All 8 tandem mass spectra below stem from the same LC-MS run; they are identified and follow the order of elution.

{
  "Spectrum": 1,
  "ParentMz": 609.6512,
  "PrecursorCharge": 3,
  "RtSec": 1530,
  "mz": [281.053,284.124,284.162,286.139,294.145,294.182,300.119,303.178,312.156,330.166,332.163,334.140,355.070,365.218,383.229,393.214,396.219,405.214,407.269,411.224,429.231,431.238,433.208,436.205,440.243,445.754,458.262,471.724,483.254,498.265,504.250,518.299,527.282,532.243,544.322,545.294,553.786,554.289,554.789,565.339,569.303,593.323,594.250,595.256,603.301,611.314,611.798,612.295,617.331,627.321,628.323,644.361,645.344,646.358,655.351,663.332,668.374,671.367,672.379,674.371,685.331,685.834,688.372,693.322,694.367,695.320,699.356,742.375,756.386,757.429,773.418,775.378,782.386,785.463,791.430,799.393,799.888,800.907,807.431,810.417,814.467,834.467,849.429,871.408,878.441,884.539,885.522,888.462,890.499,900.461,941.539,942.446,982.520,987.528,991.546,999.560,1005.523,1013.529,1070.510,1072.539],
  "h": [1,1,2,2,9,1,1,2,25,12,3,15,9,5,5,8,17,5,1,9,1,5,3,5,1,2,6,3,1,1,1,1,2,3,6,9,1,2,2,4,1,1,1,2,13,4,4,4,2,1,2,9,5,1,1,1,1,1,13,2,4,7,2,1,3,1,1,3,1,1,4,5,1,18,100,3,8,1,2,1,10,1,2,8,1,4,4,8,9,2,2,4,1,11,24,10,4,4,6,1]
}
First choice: WRGDLAGDAAGLVSPDVK [0.90]
Share of listed intensity explained: 13%; Bonds covered: 10 of 17
What each peak is: 458.262 (y4), 545.294 (y5), 644.361 (y6), 814.467 (y8), 885.522 (y9), 628.323 (b5), 699.356 (b6), 756.386 (b7), 871.408 (b8), 436.205 (b8++), 942.446 (b9), 471.724 (b9++), 1070.510 (b11), 440.243 (y4-H2O), 527.282 (y5-H2O), 782.386 (b16-H2O++), 671.367 (a6)
Likely also present: EVTVPEGTFLK, charge 2, m/z 610.34; its peaks: 330.166 (b3), 407.269 (y3), 565.339 (y5), 791.430 (y7), 890.499 (y8), 991.546 (y9)

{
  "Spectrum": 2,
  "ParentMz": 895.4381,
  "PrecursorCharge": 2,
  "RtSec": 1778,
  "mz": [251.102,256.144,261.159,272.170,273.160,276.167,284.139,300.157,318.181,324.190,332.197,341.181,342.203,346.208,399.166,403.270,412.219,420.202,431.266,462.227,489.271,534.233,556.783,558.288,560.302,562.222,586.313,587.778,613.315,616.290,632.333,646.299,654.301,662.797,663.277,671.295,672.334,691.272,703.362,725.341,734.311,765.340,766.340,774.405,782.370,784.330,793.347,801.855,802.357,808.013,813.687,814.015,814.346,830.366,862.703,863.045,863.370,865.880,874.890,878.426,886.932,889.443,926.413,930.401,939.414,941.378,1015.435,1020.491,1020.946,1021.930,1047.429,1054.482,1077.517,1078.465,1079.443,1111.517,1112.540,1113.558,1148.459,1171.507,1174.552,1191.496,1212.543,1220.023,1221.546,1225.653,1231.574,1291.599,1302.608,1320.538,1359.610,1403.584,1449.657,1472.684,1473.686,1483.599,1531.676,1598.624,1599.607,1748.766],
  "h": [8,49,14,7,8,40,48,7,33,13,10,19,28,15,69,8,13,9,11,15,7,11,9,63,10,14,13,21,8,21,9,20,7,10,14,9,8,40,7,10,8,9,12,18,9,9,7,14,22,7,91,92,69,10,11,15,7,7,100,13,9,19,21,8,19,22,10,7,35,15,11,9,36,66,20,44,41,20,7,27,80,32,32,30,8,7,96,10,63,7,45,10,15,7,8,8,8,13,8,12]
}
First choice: VAFIFTGQGSQYAGMGR [0.90]
Share of listed intensity explained: 10%; Bonds covered: 8 of 16
What each peak is: 420.202 (y4), 654.301 (y6), 782.370 (y7), 926.413 (y9), 1054.482 (y10), 1212.543 (y12), 1359.610 (y13), 1472.684 (y14), 318.181 (b3), 431.266 (b4), 765.340 (y7-NH3), 671.295 (y13-H2O++), 403.270 (a4), 886.932 (prec-NH3++), 1473.686 (y14 M+1)

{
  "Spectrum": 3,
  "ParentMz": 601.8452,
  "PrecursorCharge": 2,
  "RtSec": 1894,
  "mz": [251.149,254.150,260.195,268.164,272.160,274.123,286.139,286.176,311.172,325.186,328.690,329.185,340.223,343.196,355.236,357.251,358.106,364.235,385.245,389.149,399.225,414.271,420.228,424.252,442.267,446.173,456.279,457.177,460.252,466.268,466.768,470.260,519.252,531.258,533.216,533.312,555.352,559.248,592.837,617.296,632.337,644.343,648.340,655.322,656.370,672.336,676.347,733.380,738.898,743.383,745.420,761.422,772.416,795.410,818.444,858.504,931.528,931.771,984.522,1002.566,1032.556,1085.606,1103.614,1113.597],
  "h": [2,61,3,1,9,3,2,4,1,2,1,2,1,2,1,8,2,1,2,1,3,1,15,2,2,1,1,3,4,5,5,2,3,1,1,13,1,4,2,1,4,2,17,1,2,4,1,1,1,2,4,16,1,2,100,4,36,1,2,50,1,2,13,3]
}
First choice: VTALGLDIC[Carbamidomethyl]LK [0.99]
Share of listed intensity explained: 84%; Bonds covered: 9 of 10
What each peak is: 260.195 (y2), 420.228 (y3), 533.312 (y4), 648.340 (y5), 761.422 (y6), 818.444 (y7), 931.528 (y8), 466.268 (y8++), 1002.566 (y9), 1103.614 (y10), 272.160 (b3), 385.245 (b4), 442.267 (b5), 555.352 (b6), 1085.606 (y10-H2O), 254.150 (b3-H2O), 424.252 (b5-H2O), 357.251 (a4), 414.271 (a5), 592.837 (prec-H2O++), 268.164 (internal-TAL-H2O), 274.123 (internal-IC[Carbamidomethyl]), 286.139 (internal-GLD), 286.176 (internal-TAL), 343.196 (internal-TALG), 355.236 (internal-ALGL), 389.149 (internal-DIC[Carbamidomethyl]), 399.225 (internal-LGLD), 466.768 (y8++ M+1)

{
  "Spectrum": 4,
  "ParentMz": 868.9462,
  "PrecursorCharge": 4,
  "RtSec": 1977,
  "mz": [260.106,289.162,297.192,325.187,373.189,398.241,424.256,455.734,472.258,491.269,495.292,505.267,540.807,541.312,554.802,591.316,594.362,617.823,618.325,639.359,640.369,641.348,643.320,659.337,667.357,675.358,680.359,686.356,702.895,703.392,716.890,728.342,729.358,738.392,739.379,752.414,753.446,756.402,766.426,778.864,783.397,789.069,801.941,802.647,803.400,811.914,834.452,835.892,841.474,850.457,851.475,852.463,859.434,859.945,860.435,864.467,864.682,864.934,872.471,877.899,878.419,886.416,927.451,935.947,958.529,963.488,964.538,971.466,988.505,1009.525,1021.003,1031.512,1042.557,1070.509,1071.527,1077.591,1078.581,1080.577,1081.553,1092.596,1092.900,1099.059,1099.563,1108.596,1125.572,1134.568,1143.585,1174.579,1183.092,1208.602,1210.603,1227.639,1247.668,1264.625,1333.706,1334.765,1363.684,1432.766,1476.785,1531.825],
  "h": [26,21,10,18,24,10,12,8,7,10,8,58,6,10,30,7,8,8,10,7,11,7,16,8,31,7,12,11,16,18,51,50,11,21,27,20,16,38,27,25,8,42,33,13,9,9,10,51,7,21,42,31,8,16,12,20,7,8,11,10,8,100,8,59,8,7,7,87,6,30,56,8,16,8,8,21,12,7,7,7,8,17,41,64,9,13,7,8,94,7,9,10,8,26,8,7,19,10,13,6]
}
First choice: VPWQLTFHVPAGVVAVTNTPQESEEVRPDGGR [0.98]
Share of listed intensity explained: 60%; Bonds covered: 14 of 31
What each peak is: 289.162 (y3), 728.342 (y13++), 778.864 (y14++), 835.892 (y15++), 886.416 (y16++), 935.947 (y17++), 971.466 (y18++), 1021.003 (y19++), 1099.059 (y21++), 1134.568 (y22++), 1183.092 (y23++), 789.069 (y23+++), 872.471 (b7), 1009.525 (b8), 505.267 (b8++), 1108.596 (b9), 554.802 (b9++), 1333.706 (b12), 667.357 (b12++), 1432.766 (b13), 716.890 (b13++), 766.426 (b14++), 801.941 (b15++), 851.475 (b16++), 739.379 (y7-NH3), 877.899 (y16-NH3++), 1125.572 (y22-H2O++), 1174.579 (y23-NH3++), 864.682 (prec-NH3++++), 325.187 (internal-VPAG), 424.256 (internal-PAGVV), 495.292 (internal-PAGVVA), 864.934 (prec-NH3++++ M+1), 1099.563 (y21++ M+1)
Likely also present: MQLVGDDLFVTNVER, charge 2, m/z 868.44; its peaks: 260.106 (b2), 373.189 (b3), 472.258 (b4), 618.325 (y5), 1264.625 (y11), 1363.684 (y12)

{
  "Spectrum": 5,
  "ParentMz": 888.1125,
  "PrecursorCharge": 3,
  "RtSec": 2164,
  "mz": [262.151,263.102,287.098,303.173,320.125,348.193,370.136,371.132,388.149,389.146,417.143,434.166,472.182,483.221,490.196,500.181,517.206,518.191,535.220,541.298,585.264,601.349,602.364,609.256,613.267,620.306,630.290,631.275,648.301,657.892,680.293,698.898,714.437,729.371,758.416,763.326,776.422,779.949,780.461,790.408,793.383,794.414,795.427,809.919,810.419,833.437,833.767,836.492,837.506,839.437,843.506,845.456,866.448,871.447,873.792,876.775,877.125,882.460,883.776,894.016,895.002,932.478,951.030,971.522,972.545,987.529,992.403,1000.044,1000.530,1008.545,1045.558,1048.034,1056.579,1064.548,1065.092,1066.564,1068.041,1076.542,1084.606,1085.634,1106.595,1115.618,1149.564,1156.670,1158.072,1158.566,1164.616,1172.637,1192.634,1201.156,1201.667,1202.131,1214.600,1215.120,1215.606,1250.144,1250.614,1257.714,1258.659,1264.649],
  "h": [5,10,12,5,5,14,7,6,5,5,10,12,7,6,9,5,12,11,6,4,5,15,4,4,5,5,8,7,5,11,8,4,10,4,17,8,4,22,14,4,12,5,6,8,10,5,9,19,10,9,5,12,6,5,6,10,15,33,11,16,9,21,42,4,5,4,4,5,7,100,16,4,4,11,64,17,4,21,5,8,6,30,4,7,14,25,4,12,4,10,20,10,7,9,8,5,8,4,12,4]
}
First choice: YALYGNDIDDQHTALEAGLGWIVK [0.90]
Share of listed intensity explained: 13%; Bonds covered: 11 of 23
What each peak is: 602.364 (y5), 843.506 (y8), 972.545 (y9), 1085.634 (y10), 1156.670 (y11), 1257.714 (y12), 1048.034 (y19++), 1076.542 (y20++), 1158.072 (y21++), 1214.600 (y22++), 1250.144 (y23++), 348.193 (b3), 810.419 (y15-H2O++), 1068.041 (y20-NH3++), 1149.564 (y21-NH3++), 1158.566 (y21++ M+1)

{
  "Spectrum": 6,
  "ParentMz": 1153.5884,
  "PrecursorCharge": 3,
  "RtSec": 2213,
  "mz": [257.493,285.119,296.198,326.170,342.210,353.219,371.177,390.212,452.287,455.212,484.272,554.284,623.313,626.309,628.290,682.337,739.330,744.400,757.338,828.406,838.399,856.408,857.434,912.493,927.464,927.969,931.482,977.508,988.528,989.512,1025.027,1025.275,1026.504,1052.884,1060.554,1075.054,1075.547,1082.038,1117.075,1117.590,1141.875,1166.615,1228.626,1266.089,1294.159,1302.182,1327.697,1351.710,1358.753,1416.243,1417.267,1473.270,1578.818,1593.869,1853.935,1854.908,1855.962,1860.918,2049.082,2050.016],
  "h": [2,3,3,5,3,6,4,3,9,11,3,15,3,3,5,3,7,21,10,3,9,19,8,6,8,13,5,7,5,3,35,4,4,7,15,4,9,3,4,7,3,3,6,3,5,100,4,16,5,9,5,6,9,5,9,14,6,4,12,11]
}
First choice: SSQPDLEVPC[Carbamidomethyl]LLAPQGSSPHGSLLMLPSGISAGR [0.90]
Share of listed intensity explained: 63%; Bonds covered: 13 of 33
What each peak is: 390.212 (y4), 744.400 (y8), 988.528 (y10), 1358.753 (y14), 912.493 (y19++), 2049.082 (y21), 1025.027 (y21++), 1060.554 (y22++), 1117.075 (y23++), 1302.182 (y26++), 1351.710 (y27++), 1416.243 (y28++), 1052.884 (y31+++), 628.290 (b6), 757.338 (b7), 856.408 (b8), 1578.818 (b31++), 285.119 (b3-H2O), 739.330 (b7-H2O), 838.399 (b8-H2O), 326.170 (internal-PDL), 371.177 (internal-PC[Carbamidomethyl]L), 455.212 (internal-PDLE), 554.284 (internal-PDLEV)

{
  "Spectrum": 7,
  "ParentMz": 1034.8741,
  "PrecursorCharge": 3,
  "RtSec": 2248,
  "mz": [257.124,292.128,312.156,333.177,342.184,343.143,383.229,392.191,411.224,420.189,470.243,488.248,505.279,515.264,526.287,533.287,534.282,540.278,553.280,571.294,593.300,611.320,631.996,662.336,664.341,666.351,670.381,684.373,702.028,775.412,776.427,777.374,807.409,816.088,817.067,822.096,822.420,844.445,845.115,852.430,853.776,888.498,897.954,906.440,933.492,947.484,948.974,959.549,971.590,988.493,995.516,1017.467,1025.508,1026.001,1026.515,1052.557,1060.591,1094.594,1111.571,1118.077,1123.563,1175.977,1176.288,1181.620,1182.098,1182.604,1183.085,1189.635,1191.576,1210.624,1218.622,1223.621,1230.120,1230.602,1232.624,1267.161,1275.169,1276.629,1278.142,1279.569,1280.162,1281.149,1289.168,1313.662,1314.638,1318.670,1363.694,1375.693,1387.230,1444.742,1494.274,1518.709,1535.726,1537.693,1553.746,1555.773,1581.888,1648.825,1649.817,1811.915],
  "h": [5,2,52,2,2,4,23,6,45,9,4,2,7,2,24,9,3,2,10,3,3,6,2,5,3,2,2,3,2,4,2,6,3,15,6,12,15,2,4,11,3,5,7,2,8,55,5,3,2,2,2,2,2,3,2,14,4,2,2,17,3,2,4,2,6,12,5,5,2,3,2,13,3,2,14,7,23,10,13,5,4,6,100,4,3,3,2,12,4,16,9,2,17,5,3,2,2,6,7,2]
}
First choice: SGGAEGGRPALMRPTDLQVPLMQTIPVDVP [0.90]
Share of listed intensity explained: 55%; Bonds covered: 11 of 29
What each peak is: 526.287 (y5), 1553.746 (b16), 777.374 (b16++), 897.954 (b18++), 947.484 (b19++), 1052.557 (b21++), 1118.077 (b22++), 1182.098 (b23++), 1232.624 (b24++), 1289.168 (b25++), 1387.230 (b27++), 1444.742 (b28++), 1494.274 (b29++), 312.156 (y3-H2O), 411.224 (y4-H2O), 1094.594 (y10-H2O), 1535.726 (b16-H2O), 1648.825 (b17-H2O), 1649.817 (b17-NH3), 1223.621 (b24-H2O++), 1280.162 (b25-H2O++), 342.184 (internal-PLM), 470.243 (internal-PLMQ), 571.294 (internal-PLMQT), 684.373 (internal-PLMQTI), 1182.604 (b23++ M+1)
Likely also present: GAGAYIC[Carbamidomethyl]GEETALLESLEGK, charge 2, m/z 1034.49; its peaks: 257.124 (b4), 333.177 (y3), 420.189 (b5), 662.336 (y6), 888.498 (y8), 1060.591 (y10), 1189.635 (y11), 1318.670 (y12), 1375.693 (y13)

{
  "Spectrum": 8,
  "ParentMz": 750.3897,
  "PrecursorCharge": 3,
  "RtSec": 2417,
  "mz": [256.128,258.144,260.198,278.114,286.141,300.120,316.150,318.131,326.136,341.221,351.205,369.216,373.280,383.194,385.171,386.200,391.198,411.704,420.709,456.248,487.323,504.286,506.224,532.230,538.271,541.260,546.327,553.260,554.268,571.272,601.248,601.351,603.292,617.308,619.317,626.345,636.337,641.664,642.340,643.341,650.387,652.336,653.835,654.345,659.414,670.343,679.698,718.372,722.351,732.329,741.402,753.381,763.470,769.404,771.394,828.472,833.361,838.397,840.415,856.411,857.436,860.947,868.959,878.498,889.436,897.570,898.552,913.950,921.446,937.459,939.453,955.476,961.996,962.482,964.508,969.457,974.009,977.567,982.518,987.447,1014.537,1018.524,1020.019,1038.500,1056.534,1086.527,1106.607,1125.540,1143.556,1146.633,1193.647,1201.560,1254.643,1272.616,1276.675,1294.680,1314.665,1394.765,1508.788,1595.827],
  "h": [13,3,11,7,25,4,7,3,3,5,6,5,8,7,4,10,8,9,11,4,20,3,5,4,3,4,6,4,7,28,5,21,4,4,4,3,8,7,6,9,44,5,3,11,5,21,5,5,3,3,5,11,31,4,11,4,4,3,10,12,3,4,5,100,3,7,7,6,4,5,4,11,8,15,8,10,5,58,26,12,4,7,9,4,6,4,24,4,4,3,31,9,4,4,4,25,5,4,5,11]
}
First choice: ADVPASLSDVTSEVDIYNLLK [0.99]
Share of listed intensity explained: 62%; Bonds covered: 16 of 20
What each peak is: 260.198 (y2), 373.280 (y3), 487.323 (y4), 650.387 (y5), 763.470 (y6), 878.498 (y7), 977.567 (y8), 1106.607 (y9), 1193.647 (y10), 1294.680 (y11), 1508.788 (y13), 1595.827 (y14), 982.518 (y18++), 286.141 (b3), 383.194 (b4), 541.260 (b6), 654.345 (b7), 856.411 (b9), 955.476 (b10), 1056.534 (b11), 1143.556 (b12), 1272.616 (b13), 1276.675 (y11-H2O), 974.009 (y18-NH3++), 636.337 (b7-H2O), 838.397 (b9-H2O), 937.459 (b10-H2O), 1038.500 (b11-H2O), 1125.540 (b12-H2O), 258.144 (a3), 256.128 (internal-PAS), 278.114 (internal-YN), 300.120 (internal-TSE-H2O), 316.150 (internal-LSD), 318.131 (internal-TSE), 341.221 (internal-NLL), 369.216 (internal-PASL), 391.198 (internal-IYN), 456.248 (internal-PASLS), 504.286 (internal-IYNL), 506.224 (internal-DIYN), 571.272 (internal-PASLSD)

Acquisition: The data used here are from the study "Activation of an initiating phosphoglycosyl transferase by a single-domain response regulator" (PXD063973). The sample comes from Myxococcus xanthus DK 1622. Sample conditions: strain: DK1622 background; material: cells. Proteolysis: trypsin. Instrument = Orbitrap Exploris 480; fragmentation = HCD.